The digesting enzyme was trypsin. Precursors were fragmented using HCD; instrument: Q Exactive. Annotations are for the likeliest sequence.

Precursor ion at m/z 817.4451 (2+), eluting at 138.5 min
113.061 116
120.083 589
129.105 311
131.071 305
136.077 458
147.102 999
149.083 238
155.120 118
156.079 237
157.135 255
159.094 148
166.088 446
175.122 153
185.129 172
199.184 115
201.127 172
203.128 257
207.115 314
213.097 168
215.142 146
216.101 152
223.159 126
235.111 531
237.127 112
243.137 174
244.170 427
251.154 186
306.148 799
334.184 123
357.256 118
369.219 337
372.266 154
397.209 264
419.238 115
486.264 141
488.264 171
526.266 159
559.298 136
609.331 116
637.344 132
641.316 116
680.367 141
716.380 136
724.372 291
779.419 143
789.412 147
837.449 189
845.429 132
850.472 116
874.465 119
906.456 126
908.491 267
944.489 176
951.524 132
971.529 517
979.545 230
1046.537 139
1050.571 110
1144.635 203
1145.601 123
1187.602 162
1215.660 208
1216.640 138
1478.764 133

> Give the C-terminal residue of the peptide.
F (phenylalanine).

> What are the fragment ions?
306.148 b3
120.083 imm(F)
235.111 b2
166.088 y1
207.115 a2
1215.660 y12
944.489 y9
716.380 y7
559.298 b6-H2O
845.429 y8
419.238 b4
237.127 y2

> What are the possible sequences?
#1 SFAIASLVETGHLAAF 99%

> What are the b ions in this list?
b2, b3 and b4.

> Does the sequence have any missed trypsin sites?
No.

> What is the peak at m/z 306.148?
The ion observed at m/z 306.148 is b3. It represents the first 3 residues (SFA), charge 1+.